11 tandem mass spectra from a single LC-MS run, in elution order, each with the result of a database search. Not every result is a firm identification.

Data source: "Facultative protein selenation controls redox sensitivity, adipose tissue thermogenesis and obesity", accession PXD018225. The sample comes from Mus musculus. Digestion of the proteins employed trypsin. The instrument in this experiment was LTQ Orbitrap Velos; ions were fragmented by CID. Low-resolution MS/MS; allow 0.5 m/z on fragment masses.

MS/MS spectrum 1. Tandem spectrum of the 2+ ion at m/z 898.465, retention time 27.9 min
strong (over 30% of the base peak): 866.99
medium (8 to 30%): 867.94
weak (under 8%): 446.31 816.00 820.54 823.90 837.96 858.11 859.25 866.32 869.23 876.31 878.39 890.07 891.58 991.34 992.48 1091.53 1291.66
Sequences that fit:
- (+229.16)-M(+15.99)ETVVTSPMEGTIR: 55%
Precursor neutral mass: 1794.915 Da
Peak labels: no ion series assigned

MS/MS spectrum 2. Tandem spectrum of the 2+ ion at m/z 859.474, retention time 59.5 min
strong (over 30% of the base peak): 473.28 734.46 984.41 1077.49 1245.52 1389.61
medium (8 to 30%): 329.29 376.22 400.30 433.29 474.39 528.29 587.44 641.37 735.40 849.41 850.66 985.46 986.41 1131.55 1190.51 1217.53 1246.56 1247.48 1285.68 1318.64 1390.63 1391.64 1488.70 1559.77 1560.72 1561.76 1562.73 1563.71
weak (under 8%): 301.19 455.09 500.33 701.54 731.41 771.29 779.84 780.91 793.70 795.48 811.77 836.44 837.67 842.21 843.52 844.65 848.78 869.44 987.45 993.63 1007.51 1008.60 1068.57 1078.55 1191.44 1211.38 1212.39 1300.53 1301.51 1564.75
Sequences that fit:
- (+229.16)-VAQLC(+125.05)DFNPK(+229.16): 99%
Intensity explained: 71% | Precursor neutral mass: 1716.933 Da
Peak labels:
y1 376.22
y2 473.28
y3 587.44
y4 734.46
y5 849.41
y6 1077.49
y7 1190.51
y8 1318.64
y9 1389.61
b1 329.29
b2 400.30
b3 528.29
b4 641.37
b5 869.44
b6 984.41
b7 1131.55
b8 1245.52
y8-H2O 1300.53
y8-NH3 1301.51
a1 301.19
a3 500.33
a8 1217.53
p-H2O^2 850.66
y2 13C 474.39
y4 13C 735.40
b6 13C 985.46
y6 13C 1078.55
y7 13C 1191.44
b8 13C 1246.56
y9 13C 1390.63

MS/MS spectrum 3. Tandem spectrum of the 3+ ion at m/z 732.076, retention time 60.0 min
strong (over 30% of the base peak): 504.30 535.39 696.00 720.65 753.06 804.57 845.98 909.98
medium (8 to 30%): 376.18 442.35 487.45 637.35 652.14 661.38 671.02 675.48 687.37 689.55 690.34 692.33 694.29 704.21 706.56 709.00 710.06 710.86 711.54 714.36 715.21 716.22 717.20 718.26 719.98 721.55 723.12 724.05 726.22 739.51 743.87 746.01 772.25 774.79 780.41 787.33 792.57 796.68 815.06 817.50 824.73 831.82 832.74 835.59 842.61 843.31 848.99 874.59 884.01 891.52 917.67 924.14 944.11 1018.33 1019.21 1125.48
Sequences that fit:
- (+229.16)-RLEALAADFSSNWQK(+229.16): 99%
Intensity explained: 38% | Precursor neutral mass: 2193.206 Da
Peak labels:
y1 376.18
y2 504.30
y3 690.34
y4 804.57
y5 891.52
y7 1125.48
y10^2 692.33
b6^2 442.35
b8^2 535.39
b11^2 696.00
b12^2 753.06
b13^2 845.98
b14^2 909.98
y4-NH3 787.33
p-H2O^3 726.22

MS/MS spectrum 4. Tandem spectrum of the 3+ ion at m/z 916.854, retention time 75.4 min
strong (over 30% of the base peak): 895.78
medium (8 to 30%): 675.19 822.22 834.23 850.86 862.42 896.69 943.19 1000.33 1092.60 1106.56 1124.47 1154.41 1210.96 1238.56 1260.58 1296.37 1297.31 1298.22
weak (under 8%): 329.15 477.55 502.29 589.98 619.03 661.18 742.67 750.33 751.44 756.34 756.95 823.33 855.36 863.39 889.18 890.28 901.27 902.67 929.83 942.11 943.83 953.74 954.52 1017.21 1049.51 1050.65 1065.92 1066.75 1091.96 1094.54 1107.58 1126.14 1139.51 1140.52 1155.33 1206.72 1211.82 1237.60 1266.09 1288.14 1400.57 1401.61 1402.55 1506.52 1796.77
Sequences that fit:
- (+229.16)-VLGPK(+229.16)PQGIYMGWLTTSGSAAR: 99%
Intensity explained: 26% | Precursor neutral mass: 2747.540 Da
Peak labels:
y8 750.33
y10 1049.51
y11 1106.56
y12 1237.60
y13 1400.57
y20^2 1154.41
y21^2 1210.96
b1 329.15
b5 953.74
b5^2 477.55
b7^2 589.98
b9^2 675.19
b11^2 822.22
b12^2 850.86
b13^2 943.83
b14^2 1000.33
b16-NH3^2 or b16-H2O^2 1092.60

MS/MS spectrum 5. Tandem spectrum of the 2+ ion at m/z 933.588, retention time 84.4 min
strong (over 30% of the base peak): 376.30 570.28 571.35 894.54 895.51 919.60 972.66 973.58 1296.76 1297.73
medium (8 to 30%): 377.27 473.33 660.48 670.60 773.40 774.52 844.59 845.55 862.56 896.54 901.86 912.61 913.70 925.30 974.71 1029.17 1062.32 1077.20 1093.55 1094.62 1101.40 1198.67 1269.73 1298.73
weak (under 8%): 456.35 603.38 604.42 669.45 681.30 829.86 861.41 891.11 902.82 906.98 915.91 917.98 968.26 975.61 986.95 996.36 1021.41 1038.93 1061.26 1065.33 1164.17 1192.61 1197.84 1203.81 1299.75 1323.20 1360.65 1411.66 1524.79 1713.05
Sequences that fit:
- (+229.16)-LLFGIAQPQVPPK(+229.16): 99%
Intensity explained: 40% | Precursor neutral mass: 1865.161 Da
Peak labels:
y1 376.30
y2 473.33
y3 570.28
y4 669.45
y6 894.54
y8 1093.55
b3 603.38
b4 660.48
b5 773.40
b6 844.59
b7 972.66
b9 1197.84
b10 1296.76
y3 13C 571.35
b5 13C 774.52

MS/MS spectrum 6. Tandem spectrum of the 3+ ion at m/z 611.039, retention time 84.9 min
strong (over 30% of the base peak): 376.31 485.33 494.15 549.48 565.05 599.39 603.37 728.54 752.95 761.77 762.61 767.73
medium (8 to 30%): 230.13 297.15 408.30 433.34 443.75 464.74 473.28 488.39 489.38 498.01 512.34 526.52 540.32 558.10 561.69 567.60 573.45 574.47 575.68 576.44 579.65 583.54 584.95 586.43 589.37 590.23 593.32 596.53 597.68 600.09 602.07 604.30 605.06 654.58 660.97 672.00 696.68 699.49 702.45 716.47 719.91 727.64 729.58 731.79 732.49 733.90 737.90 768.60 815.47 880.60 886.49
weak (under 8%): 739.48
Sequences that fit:
- (+229.16)-TIEELATQLNLK(+229.16): 99%
Intensity explained: 38% | Precursor neutral mass: 1830.095 Da
Peak labels:
y1 376.31
y2 489.38
y3 603.37
y4 716.47
y6^2 473.28
b3 573.45
b4 702.45
b5 815.47
b6 886.49
b6^2 443.75
b7^2 494.15
b10^2 672.00
b11^2 728.54
y3-NH3 586.43
y4-NH3 699.49
b7-H2O^2 485.33
b8-H2O^2 549.48
y3 13C 604.30

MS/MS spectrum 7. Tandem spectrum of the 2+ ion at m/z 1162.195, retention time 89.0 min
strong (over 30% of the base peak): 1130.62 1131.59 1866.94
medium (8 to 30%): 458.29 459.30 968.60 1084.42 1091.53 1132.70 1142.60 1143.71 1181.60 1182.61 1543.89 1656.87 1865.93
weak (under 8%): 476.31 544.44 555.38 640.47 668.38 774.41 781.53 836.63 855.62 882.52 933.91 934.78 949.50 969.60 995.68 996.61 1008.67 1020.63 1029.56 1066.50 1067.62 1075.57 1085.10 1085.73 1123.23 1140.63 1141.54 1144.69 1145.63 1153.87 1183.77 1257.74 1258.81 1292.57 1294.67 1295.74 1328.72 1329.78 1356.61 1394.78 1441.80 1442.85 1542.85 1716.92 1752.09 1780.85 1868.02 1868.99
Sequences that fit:
- (+229.16)-GGPNIITLADIVK(+229.16)DPVSR: 99%
Intensity explained: 32% | Precursor neutral mass: 2322.375 Da
Peak labels:
y4 458.29
y7 1029.56
y8 1142.60
y9 1257.74
y10 1328.72
y11 1441.80
y12 1542.85
b5 668.38
b6 781.53
b7 882.52
b8 995.68
b9 1066.50
b10 1181.60
b11 1294.67
y14-NH3 1752.09
a5 640.47
b14 or y15-NH3 1865.93
y4 13C 459.30
b8 13C 996.61
y8 13C 1143.71
b10 13C 1182.61
y9 13C 1258.81
b11 13C 1295.74
y10 13C 1329.78
y11 13C 1442.85

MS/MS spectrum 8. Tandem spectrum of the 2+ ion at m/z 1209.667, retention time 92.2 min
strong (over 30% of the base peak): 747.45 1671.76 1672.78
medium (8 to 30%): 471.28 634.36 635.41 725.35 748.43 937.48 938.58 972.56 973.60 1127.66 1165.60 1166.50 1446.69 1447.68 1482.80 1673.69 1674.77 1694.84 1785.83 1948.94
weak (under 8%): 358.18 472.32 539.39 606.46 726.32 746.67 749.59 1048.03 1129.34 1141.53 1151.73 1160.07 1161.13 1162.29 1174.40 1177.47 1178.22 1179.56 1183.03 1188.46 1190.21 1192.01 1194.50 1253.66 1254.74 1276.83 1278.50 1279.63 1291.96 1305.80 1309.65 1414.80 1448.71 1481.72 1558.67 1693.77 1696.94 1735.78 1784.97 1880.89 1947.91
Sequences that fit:
- (+229.16)-QIYLPQPALC(+125.05)PDSVYK(+229.16): 99%
Intensity explained: 43% | Precursor neutral mass: 2417.319 Da
Peak labels:
y2 539.39
y4 725.35
y6 937.48
y7 1165.60
y8 1278.50
y10 1446.69
y12 1671.76
y13 1784.97
y14 1947.91
b1 358.18
b2 471.28
b3 634.36
b4 747.45
b6 972.56
b9 1253.66
b10 1481.72
b12 1693.77
a3 606.46
b2 13C 472.32
y4 13C 726.32
b4 13C 748.43
y6 13C 938.58
b9 13C 1254.74

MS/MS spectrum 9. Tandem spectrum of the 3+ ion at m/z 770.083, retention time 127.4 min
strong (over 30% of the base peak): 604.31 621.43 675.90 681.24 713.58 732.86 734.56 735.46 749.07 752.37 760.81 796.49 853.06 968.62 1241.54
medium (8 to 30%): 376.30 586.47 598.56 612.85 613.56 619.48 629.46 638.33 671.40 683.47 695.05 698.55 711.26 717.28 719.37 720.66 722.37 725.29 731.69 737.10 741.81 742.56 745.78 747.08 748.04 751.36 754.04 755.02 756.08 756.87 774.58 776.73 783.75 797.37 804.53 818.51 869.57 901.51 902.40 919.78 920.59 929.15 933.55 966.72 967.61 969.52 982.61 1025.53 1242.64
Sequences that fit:
- (+229.16)-GWAPTLIGYSMQGLC(+125.05)K(+229.16): 90%
Intensity explained: 25% | Precursor neutral mass: 2307.227 Da
Peak labels:
y1 376.30
y2 604.31
y3 717.28
y4 774.58
y5 902.40
y11^2 783.75
b7 968.62
b8 1025.53
b10^2 638.33
b13^2 796.49
b14^2 853.06
b10-H2O^2 629.46
b11-H2O^2 695.05
b7 13C 969.52

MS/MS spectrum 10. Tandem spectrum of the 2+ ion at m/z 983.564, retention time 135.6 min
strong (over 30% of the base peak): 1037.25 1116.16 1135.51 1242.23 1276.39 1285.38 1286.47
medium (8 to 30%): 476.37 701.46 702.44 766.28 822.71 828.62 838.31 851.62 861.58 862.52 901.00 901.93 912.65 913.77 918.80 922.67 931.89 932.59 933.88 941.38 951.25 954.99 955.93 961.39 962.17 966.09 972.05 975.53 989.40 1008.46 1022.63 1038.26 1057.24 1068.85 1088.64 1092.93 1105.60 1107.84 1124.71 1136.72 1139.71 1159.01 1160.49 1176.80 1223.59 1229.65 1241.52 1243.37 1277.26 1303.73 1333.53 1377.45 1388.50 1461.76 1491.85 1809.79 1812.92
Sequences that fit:
- (+229.16)-YIQNLQGLFALPFGR: 60%
Precursor neutral mass: 1965.113 Da
Peak labels:
y4 476.37
y10 1105.60
b5 861.58
b6 989.40
b10 1377.45
a6 961.39

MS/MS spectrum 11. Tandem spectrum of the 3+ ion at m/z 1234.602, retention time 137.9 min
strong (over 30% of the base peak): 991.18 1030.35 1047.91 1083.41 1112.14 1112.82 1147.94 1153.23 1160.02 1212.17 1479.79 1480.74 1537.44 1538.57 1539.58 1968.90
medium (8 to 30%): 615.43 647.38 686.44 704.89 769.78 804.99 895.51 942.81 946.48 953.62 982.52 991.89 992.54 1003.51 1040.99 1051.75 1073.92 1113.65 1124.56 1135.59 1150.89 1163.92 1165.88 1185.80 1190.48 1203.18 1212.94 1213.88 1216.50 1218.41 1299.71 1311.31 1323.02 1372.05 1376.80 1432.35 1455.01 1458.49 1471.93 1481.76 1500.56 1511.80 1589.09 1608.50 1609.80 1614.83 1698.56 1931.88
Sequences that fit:
- (+229.16)-YTIVVSATASDAAPLQYLAPYSGC(+125.05)SM(+15.99)GEYFR: 60%
Precursor neutral mass: 3700.784 Da
Peak labels:
y9 1190.48
y12 1537.44
y13 1608.50
y13^2 804.99
y15^2 942.81
y18^2 1112.14
y19^2 1147.94
b9 1135.59
b13 1479.79
b17^2 991.18
b18^2 1047.91
b19^2 1083.41
b13 13C 1480.74
y12 13C 1538.57